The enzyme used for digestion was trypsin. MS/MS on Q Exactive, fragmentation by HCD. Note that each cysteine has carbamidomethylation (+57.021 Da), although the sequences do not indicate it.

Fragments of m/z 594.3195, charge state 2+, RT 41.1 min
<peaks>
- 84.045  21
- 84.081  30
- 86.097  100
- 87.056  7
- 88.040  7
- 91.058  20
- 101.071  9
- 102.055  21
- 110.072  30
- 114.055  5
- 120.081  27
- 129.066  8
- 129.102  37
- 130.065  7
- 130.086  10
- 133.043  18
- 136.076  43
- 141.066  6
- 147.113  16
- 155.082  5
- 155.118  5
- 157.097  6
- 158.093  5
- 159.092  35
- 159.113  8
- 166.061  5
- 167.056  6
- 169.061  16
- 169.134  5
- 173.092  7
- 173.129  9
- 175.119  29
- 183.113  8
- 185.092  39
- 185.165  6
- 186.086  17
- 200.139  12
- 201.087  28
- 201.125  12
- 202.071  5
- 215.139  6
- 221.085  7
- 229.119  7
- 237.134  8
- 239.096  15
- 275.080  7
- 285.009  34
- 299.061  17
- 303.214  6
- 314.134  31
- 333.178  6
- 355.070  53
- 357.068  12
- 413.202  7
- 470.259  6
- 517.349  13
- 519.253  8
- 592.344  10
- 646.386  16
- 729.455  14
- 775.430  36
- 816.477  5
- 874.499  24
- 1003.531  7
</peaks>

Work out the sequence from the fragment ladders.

Precursor m/z 594.3195, charge 2+, neutral mass 1186.624 Da.

y series from the C-terminal end, starting value H2O + H+ (19.018):
y1 175.119: +156.101 = R
y2 303.214: +128.095 = K
y4 517.349: +214.135 = possibly L/I + T (order not shown)
y5 646.386: +129.037 = E
y6 775.430: +129.044 = E
y7 874.499: +99.069 = V
Delta (MH+ - last y): 313.13 = an unread stretch

Start at 1.007 (a proton) and follow the b series from the N-terminus:
b1 114.055: +113.048 = A with the terminal +42.01
b2 185.092: +71.037 = A
b3 314.134: +129.042 = E
b4 413.202: +99.068 = V

Combined: (+42.01)-AAEVEE{214.135}KR. These steps give only the mass of each gap.

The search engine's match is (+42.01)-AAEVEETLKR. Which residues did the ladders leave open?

TL weighs 214.132, for the gap of 214.135.
Peptide mass: 1186.619 Da (calculated).

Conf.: 0.99
Annotated peaks: {"immonium E-18": 84.05, "immonium K-17": 84.08, "immonium L/I": 86.10, "immonium E": 102.06, "b1": 114.06, "a2": 157.10, "y1-17": 158.09, "y1": 175.12, "b2": 185.09, "y2": 303.21, "b3": 314.13, "b4": 413.20, "y4": 517.35, "y5": 646.39, "y6": 775.43, "y7": 874.50}